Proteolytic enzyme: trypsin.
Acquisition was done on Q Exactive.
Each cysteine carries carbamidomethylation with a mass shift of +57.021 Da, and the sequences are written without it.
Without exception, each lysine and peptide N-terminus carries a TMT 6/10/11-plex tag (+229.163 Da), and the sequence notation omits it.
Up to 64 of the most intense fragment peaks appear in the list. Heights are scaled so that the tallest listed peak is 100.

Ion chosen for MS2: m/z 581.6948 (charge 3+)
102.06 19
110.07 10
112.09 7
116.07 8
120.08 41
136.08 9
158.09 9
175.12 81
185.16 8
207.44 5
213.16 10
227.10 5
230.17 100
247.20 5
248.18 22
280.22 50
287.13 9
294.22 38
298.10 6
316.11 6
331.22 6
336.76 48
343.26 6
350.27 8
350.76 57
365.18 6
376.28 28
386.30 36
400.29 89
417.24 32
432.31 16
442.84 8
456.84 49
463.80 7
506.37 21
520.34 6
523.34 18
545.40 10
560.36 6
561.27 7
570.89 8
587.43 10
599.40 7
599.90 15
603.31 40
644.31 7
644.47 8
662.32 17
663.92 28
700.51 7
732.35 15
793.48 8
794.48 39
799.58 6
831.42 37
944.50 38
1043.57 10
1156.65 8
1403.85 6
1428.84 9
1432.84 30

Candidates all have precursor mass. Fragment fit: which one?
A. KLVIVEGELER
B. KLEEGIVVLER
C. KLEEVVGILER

KLVIVEGELER, labeled A. b and y ions matched: 19 for A, 9 for B and 9 for C.

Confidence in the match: high, 99%
Ions assigned: 102.06 E immonium | 112.09 R-NH3 immonium | 158.09 y1-NH3 | 175.12 y1 | 185.16 int LV-CO | 213.16 int LV | 230.17 tag ion | 287.13 y2-NH3 | 294.22 b1(2+) | 298.10 int EGE-H2O | 316.11 int EGE | 350.76 b2(2+) | 400.29 b3(2+) | 417.24 y3 | 456.84 b4(2+) | 506.37 b5(2+) | 570.89 b6(2+) | 587.43 b1 | 599.40 b7(2+) | 603.31 y5 | 663.92 b8(2+) | 700.51 b2 | 732.35 y6 | 799.58 b3 | 831.42 y7 | 944.50 y8 | 1043.57 y9 | 1156.65 y10